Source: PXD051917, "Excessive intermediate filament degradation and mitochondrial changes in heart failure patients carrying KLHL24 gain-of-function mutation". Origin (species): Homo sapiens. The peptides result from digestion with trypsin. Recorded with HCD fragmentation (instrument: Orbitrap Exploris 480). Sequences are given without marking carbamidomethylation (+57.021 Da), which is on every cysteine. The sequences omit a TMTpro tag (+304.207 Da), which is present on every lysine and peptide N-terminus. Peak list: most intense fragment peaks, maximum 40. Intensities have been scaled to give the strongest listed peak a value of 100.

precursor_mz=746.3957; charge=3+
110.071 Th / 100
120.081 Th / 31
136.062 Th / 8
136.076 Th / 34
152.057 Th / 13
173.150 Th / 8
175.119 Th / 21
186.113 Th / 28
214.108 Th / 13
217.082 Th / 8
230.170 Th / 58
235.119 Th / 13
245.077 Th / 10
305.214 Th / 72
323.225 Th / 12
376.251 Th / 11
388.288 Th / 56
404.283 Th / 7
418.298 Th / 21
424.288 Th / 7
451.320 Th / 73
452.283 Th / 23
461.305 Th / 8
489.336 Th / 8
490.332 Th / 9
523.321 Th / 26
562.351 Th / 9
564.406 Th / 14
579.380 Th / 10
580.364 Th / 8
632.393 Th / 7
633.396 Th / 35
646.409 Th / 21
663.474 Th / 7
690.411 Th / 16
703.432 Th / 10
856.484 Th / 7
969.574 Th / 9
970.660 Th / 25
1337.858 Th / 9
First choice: ALSNM[Oxidation]M[Oxidation]HFGGYIQK
P(correct): 0.90
Mods: oxidation on M5 and oxidation on M6; Elemental formula: C87[13C]14H159N21[15N]4O27S2; Calculated mass: 2236.1630 Da; Explained intensity: 43%; Cleavages seen: 6 of 13; Measured neutral mass: 2236.165 Da; Order taken from the database: S3-N4, M5-F8, G9-I12
Annotated peaks: 110.071 [imm. H], 120.081 [imm. F], 136.076 [imm. Y], 305.214 [intact tag], 376.251 [b1+], 451.320 [y1+], 489.336 [b2+], 562.351 [y2-NH3+], 579.380 [y2+], 690.411 [b4+], 969.574 [y6+]